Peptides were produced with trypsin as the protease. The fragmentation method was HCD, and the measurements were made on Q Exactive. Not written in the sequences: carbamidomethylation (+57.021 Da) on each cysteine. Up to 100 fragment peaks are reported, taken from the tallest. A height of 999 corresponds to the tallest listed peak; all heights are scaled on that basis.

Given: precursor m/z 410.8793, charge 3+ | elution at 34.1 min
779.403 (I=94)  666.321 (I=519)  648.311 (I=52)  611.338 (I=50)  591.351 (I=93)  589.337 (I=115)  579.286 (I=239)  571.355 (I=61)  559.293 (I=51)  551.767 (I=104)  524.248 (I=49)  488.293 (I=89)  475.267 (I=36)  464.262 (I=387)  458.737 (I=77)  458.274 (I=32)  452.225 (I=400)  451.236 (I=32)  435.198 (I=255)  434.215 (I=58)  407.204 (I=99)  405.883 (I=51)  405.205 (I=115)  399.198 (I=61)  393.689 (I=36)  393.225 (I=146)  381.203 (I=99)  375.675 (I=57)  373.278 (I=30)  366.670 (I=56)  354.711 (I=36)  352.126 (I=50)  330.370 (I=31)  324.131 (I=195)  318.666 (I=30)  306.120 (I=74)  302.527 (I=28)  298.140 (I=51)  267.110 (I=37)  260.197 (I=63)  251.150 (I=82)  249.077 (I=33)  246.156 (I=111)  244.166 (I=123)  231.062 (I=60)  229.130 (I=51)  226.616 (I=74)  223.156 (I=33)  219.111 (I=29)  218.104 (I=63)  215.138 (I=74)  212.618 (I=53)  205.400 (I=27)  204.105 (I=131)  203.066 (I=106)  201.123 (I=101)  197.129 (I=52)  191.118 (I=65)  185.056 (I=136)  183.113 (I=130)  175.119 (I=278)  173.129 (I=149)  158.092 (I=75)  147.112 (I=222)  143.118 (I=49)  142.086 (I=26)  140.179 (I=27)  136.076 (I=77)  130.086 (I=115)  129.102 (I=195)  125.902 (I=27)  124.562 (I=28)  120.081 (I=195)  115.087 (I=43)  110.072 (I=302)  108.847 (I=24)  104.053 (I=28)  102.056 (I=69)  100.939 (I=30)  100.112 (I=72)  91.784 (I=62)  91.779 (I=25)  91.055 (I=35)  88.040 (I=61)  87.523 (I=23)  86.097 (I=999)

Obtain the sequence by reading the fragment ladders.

The neutral mass calculated from the precursor m/z 410.8793 and charge 3+ is 1229.616 Da.

y ions: C-terminus first, starting mass water plus a proton (19.018):
y1 175.119: +156.101 = R
y2 246.156: +71.037 = A
y3 393.225: +147.069 = F
y4 464.262: +71.037 = A
y5 579.286: +115.024 = D
y6 666.321: +87.035 = S
y7 779.403: +113.082 = L/I
Last y ion to whole peptide (MH+): 451.22 = a gap (residues unknown)

Putting the steps together: (451.22 Da)LSDAFAR. This is not a full sequence. Read L as L or I.

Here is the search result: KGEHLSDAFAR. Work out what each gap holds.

KGEH weighs 451.218, for the gap of 451.22.
Calculated mass 1229.615 Da; observed 1229.616 Da.

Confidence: very strong
Marked peaks: 86.097 immonium L/I, 88.040 immonium D, 102.056 immonium E, 110.072 immonium H, 120.081 immonium F, 158.092 y1-17, 173.129 internal LS-28, 175.119 y1, 183.113 internal LS-18, 185.056 internal SD-18, 191.118 internal AF-28, 201.123 internal LS, 203.066 internal SD, 218.104 b4-17^2+, 219.111 internal AF, 223.156 internal HL-28, 226.616 b4^2+, 229.130 y2-17, 246.156 y2, 251.150 internal HL, 267.110 internal EH, 298.140 b3-17, 306.120 internal GEH-18, 324.131 internal GEH, 375.675 b7-17^2+, 381.203 y7-18^2+, 393.225 y3, 405.205 precursor-17^3+, 434.215 b4-18, 435.198 b4-17, 452.225 b4, 458.737 y8^2+, 464.262 y4, 551.767 y10^2+, 579.286 y5, 648.311 y6-18, 666.321 y6, 779.403 y7